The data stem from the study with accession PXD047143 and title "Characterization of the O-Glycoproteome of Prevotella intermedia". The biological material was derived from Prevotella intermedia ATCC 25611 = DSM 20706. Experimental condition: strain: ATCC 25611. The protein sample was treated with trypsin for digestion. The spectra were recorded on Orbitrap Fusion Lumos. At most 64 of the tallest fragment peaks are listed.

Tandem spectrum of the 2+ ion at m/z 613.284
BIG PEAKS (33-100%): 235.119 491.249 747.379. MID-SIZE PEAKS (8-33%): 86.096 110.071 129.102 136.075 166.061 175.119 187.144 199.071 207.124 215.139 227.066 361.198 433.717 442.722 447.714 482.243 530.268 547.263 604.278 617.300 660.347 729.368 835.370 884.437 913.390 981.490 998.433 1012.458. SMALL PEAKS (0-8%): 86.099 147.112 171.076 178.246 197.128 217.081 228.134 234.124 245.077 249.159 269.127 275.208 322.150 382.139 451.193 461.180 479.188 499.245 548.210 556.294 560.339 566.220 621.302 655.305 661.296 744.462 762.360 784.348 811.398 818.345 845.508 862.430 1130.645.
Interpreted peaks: 175.119 (y1); 361.198 (y2); 547.263 (y4); 660.347 (y5); 747.379 (y6); 884.437 (y7); 442.722 (y7 2+); 981.490 (y8); 491.249 (y8 2+); 245.077 (b2); 479.188 (b4); 566.220 (b5); 729.368 (y6-H2O); 433.717 (y7-H2O 2+); 482.243 (y8-H2O 2+); 227.066 (b2-H2O); 461.180 (b4-H2O); 548.210 (b5-H2O); 661.296 (b6-H2O); 217.081 (a2); 451.193 (a4); 604.278 (precursor-H2O 2+); 207.124 (internal-PH-CO); 235.119 (internal-PH); 322.150 (internal-PHS); 621.302 (internal-PHSLGE); 86.096 (imm(L/I)); 110.071 (imm(H))
Possible sequences:
* (+42.01)-SDPHSLGEWR, probability 0.85
Mods: acetylation on the N-terminus | Formula: C53H76N16O18 | Cleavages seen: 7 of 9 | Measured neutral mass: 1224.553 Da